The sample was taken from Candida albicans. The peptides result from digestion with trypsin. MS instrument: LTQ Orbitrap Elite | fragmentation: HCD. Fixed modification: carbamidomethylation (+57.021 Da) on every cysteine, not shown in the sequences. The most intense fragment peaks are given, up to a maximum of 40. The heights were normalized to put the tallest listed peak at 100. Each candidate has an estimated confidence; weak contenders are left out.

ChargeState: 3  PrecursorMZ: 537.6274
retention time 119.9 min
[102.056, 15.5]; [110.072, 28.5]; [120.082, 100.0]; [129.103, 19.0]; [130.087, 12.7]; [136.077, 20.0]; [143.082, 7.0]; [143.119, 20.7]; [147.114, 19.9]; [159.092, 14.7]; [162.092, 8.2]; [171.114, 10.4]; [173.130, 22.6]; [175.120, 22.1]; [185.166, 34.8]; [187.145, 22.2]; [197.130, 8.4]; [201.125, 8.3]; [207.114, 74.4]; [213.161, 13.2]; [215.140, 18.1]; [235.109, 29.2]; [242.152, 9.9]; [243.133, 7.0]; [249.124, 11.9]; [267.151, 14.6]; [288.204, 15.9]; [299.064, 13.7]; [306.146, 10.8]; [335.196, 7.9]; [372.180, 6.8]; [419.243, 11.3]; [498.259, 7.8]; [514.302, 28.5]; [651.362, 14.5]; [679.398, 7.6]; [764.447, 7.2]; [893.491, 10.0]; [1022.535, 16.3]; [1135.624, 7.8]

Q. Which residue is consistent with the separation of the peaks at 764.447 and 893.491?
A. The gap amounts to 129.044; the matching residue is glutamate (E) at residue mass 129.043.

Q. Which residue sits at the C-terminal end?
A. Arginine, R.

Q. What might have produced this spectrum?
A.
  SFAAVIEELHPELR (firm, 99%)

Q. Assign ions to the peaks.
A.
175.120 → y1
288.204 → y2
514.302 → y4
651.362 → y5
764.447 → y6
893.491 → y7
1022.535 → y8
1135.624 → y9
235.109 → b2
306.146 → b3
207.114 → a2
143.082 → int. AA
143.119 → int. AV-28
171.114 → int. AV
185.166 → int. VI-28
213.161 → int. VI
242.152 → int. AAV
372.180 → int. IEE
102.056 → imm(E)
110.072 → imm(H)
120.082 → imm(F)

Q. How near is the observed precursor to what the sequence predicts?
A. That is an error of +8.7 ppm, since the calculated m/z is 537.6227.

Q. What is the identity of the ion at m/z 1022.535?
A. The ion y8 accounts for m/z 1022.535: the last 8 residues (EELHPELR), charge 1+.